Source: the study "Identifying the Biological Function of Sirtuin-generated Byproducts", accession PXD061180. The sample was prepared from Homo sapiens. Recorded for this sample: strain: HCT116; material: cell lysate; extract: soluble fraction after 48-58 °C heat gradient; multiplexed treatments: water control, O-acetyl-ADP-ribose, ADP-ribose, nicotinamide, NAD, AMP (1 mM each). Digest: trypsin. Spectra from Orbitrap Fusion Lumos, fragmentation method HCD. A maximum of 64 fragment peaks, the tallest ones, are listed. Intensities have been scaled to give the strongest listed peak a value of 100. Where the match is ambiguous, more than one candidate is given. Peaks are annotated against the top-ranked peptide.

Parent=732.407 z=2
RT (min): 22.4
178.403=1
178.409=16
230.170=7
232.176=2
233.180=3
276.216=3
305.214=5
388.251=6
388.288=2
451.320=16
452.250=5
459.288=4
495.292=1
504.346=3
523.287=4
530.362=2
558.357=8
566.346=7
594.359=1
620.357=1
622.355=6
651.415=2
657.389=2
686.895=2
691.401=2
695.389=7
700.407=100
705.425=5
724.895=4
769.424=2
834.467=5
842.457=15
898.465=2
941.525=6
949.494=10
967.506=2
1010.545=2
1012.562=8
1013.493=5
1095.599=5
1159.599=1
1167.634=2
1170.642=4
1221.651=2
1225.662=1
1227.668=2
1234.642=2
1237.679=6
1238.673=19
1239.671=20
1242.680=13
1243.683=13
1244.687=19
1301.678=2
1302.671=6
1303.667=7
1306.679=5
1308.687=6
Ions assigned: intact tag = 305.214 | y(1) = 451.320 | b(1) = 452.250 | b(2)-CH4SO = 459.288 | a(2) = 495.292 | b(2) = 523.287 | b(3)-CH4SO = 558.357 | y(2) = 566.346 | a(3) = 594.359 | b(3) = 622.355 | y(3) = 695.389 | precursor-CH4SO^2 = 700.407 | b(4)-CH4SO = 705.425 | b(4) = 769.424 | b(5)-CH4SO = 834.467 | y(4) = 842.457 | b(5) = 898.465 | y(5) = 941.525 | b(6)-CH4SO = 949.494 | y(6) = 1012.562 | b(6) = 1013.493
Potential peptides:
  (+304.21)-M(+15.99)AVFEDK(+304.21) 0.99
Chemical formula: C53[13C]14H108N10[15N]4O19S; Calculated monoisotopic mass: 1462.7987 Da; Explained intensity: 53%; Backbone bonds with an ion: 6 of 6; Stretches of unproven order: none